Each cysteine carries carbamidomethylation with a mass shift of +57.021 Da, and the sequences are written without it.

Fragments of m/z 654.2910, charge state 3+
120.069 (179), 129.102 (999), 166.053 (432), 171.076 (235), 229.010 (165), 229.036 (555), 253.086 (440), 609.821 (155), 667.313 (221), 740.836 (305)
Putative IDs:
- KLAEQAERYDEM(ox)VESM(ox): good
Formula: C80H129N21O32S2
Calculated monoisotopic mass: 1959.8554 Da
Mass error: -2.2 ppm
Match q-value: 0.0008
Organism: Homo sapiens
Observed mass: 1959.851 Da
Interpreted peaks:
120.069 179 unassigned
129.102 999 unassigned
166.053 432 y1
171.076 235 unassigned
229.010 165 unassigned
229.036 555 unassigned
253.086 440 y2
609.821 155 unassigned
667.313 221 b11^2
740.836 305 b12^2

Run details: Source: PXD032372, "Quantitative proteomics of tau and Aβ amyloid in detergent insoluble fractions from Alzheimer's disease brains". The material is from Homo sapiens. Conditions of this sample: material: frontal cortex; clinical group: Alzheimer's disease. The protein sample was treated with Lys-N for digestion. Acquired on Orbitrap Eclipse with HCD.